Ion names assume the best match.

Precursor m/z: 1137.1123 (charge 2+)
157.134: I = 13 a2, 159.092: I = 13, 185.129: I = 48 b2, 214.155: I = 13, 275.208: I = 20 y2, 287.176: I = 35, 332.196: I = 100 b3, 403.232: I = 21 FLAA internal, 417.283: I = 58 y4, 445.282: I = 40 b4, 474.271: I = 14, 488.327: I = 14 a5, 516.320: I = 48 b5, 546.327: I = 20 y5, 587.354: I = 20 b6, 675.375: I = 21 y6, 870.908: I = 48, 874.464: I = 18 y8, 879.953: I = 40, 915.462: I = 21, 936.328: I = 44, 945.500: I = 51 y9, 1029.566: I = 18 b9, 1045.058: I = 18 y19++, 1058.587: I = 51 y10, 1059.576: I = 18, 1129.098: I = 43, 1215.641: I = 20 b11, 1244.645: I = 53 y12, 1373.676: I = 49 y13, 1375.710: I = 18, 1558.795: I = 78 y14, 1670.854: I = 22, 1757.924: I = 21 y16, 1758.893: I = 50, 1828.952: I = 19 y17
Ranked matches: {"AIFLAAQK(cam)EADLAAQEEAAKK": "80%", "AIFLAAQKE(cam)ADLAAQEEAAKK": "10%"}
Positional isomers that this scan does not fully resolve.
Species: Homo sapiens | Neutral mass: 2272.210 Da

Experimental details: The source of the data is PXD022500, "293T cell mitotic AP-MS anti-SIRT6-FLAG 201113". The biological source of the sample is Homo sapiens. Sample details: strain: HEK293T; material: cells; treatment: paclitaxel (mitotic arrest); time: mitosis; medium: DMEM with 10% fetal bovine serum; extract: anti-FLAG immunoprecipitation, in-gel digest. The sample was digested using trypsin. Instrument: Q Exactive HF (fragmentation by HCD).